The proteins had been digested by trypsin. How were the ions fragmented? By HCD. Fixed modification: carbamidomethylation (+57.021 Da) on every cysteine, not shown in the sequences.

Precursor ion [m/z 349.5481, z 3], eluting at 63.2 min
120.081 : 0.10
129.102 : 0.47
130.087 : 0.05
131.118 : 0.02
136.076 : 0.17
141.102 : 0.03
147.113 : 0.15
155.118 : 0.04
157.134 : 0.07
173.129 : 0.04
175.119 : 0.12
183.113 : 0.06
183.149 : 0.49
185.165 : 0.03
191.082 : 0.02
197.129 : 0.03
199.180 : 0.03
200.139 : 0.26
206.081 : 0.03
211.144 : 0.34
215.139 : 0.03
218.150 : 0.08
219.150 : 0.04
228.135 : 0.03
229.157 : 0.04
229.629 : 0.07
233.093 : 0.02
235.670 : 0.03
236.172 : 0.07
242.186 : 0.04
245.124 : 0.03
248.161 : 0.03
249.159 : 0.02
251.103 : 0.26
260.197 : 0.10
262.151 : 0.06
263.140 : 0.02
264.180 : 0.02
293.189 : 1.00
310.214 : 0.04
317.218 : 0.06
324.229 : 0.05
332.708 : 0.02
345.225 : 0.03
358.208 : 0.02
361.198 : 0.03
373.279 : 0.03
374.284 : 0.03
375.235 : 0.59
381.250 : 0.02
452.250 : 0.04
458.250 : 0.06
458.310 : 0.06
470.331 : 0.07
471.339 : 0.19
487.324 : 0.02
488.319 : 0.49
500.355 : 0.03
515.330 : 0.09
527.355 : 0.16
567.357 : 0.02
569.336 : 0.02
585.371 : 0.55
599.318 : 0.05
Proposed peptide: DYLKPLVAK (fairly high, 90%)
Modifications: none; Monoisotopic mass: 1045.6172 Da; Mass error: +5.0 ppm; Matched intensity: 24%; Bonds covered: 4 of 8; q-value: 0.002; Residues whose order the peaks leave open: D1-K4, P5-L6
Matched peaks:
129.102	y1-H2O
130.087	y1-NH3
136.076	imm. Y
147.113	y1
200.139	y2-H2O
218.150	y2
251.103	a2
264.180	y5++
317.218	y3
527.355	y5
599.318	b5-H2O